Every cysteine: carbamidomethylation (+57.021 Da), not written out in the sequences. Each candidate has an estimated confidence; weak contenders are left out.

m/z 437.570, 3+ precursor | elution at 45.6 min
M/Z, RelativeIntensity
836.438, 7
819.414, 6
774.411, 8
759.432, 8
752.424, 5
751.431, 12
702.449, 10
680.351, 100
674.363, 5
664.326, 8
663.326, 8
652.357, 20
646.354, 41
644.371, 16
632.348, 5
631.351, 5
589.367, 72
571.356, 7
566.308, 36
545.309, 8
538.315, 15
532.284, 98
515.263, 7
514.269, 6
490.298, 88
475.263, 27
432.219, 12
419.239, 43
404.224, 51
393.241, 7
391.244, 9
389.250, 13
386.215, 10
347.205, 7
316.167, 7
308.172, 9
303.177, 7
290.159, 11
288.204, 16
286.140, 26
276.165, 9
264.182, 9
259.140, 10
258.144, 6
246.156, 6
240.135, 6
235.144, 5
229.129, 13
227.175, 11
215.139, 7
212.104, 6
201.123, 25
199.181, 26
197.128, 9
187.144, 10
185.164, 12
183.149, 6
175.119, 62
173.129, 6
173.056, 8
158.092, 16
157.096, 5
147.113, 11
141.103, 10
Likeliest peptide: RVYFNVGAGTAR
Confidence: 0.99
Theoretical neutral mass: 1309.6891 Da
Explained intensity: 48%
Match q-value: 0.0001
Protein match: ABC-type transporter, periplasmic component (Rmet_3518, Q1LHI6)
Stretches of unproven order: R1-Y3
Ion assignments: 175.119 y_1 | 246.156 y_2 | 347.205 y_3 | 404.224 y_4 | 475.263 y_5 | 532.284 y_6 | 631.351 y_7 | 419.239 b_3 | 566.308 b_4 | 680.351 b_5 | 836.438 b_7 | 158.092 y_1-NH3 | 229.129 y_2-NH3 | 386.215 y_4-H2O | 514.269 y_6-H2O | 663.326 b_5-NH3 | 819.414 b_7-NH3 | 391.244 a_3 | 538.315 a_4 | 652.357 a_5 | 157.096 VG internal
Probable co-eluting peptide: GDIVTLTR (2+), giving 173.056 b_2 | 276.165 y_2 | 286.140 b_3 | 389.250 y_3 | 490.298 y_4 | 589.367 y_5 | 702.449 y_6

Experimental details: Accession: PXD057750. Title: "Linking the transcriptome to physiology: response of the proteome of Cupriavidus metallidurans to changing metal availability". The sample under study is from Cupriavidus metallidurans CH34. The sample: medium: Tris-buffered mineral salt medium with sodium gluconate. Digestion: trypsin. Peptides were fragmented with HCD and the spectra were recorded on Orbitrap Exploris 480.